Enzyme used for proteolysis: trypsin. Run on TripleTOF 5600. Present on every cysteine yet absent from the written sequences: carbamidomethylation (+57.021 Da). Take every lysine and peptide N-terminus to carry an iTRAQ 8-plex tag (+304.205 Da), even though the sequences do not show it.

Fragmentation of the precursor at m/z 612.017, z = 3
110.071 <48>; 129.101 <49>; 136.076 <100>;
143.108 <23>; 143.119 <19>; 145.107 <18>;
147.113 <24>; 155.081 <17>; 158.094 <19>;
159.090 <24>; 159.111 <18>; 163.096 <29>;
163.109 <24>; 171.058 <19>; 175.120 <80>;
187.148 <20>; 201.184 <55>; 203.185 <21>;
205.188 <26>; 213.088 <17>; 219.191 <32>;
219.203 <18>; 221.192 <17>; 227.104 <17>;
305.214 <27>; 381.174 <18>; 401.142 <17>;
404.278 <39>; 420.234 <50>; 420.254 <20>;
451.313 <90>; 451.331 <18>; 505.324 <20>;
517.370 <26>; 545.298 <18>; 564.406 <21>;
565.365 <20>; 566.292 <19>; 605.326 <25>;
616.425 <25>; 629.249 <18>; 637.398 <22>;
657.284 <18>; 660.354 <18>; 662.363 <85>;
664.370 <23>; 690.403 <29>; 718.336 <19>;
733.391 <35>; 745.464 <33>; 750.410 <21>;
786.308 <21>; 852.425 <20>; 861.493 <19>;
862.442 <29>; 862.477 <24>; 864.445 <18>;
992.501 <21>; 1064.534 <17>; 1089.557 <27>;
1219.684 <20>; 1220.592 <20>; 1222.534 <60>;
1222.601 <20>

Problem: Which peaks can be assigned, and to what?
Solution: y1 +K at 451.313, y6 at 992.501, y7 +P at 1089.557, y7^2 at 545.298, b1 +V at 404.278, b2 +L at 517.370, b3 +V at 616.425, b4 +E at 745.464

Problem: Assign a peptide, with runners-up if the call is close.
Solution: VLVEPPEGEEK, 99%